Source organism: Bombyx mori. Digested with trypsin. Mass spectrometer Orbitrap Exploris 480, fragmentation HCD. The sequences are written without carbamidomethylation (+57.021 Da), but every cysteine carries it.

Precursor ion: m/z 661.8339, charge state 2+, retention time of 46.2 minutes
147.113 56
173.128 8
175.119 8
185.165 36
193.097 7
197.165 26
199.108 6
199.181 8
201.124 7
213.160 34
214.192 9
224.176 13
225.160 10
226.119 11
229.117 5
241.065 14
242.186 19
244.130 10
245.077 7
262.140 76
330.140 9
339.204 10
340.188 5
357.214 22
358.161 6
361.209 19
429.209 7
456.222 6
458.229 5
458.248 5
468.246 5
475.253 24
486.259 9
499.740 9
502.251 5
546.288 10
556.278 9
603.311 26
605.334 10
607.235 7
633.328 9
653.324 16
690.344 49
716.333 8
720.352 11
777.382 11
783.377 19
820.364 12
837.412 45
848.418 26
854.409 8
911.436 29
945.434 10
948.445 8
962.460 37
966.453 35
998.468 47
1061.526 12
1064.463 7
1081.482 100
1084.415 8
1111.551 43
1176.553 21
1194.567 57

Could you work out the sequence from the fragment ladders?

The 2+ precursor ion, m/z 661.8339, has neutral mass 1321.653 Da.

Starting from water plus a proton (19.018), the y series reads from the C-terminus:
y1 147.113: +128.095 = K
y2 262.140: +115.027 = D
y3 361.209: +99.069 = V
y4 475.253: +114.044 = N
y5 546.288: +71.035 = A
y6 603.311: +57.023 = G
y7 690.344: +87.033 = S
y8 837.412: +147.068 = F
y9 966.453: +129.041 = E
y10 1081.482: +115.029 = D
y11 1194.567: +113.085 = L/I
Mass difference, last y ion to MH+: 128.09 = K

In the b series, reading runs from the N-terminus and begins at a proton (1.007):
b2 242.186: +241.179 = possibly K + L/I (order not shown)
b3 357.214: +115.028 = D
b4 486.259: +129.045 = E
b5 633.328: +147.069 = F
b6 720.352: +87.024 = S
b7 777.382: +57.030 = G
b8 848.418: +71.036 = A
b9 962.460: +114.042 = N
b10 1061.526: +99.066 = V
b11 1176.553: +115.027 = D
From the last b ion to the whole peptide (MH+, less water): 128.10 = K

matched_peptide = KLDEFSGANVDK; calculated_mass = 1321.651 Da. Telling L from I takes more than these masses.

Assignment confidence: 99%
Peak assignments: 147.113: y1; 262.140: y2; 361.209: y3; 475.253: y4; 546.288: y5; 603.311: y6; 690.344: y7; 837.412: y8; 966.453: y9; 1081.482: y10; 1194.567: y11; 242.186: b2; 357.214: b3; 486.259: b4; 633.328: b5; 720.352: b6; 777.382: b7; 848.418: b8; 962.460: b9; 1061.526: b10; 1176.553: b11; 244.130: y2-18; 458.229: y4-17; 948.445: y9-18; 1064.463: y10-17; 224.176: b2-18; 225.160: b2-17; 339.204: b3-18; 340.188: b3-17; 468.246: b4-18; 945.434: b9-17; 214.192: a2; 605.334: a5; 653.324: precursor-17^2; 201.124: int. LD-28; 229.117: int. LD; 245.077: int. DE; 330.140: int. SGAN; 358.161: int. LDE
Further peaks fit a co-eluting peptide: IVLSGAGGVEHER (2+, m/z 662.36): 175.119: y1; 213.160: b2; 783.377: y7; 854.409: y8; 911.436: y9; 998.468: y10; 1111.551: y11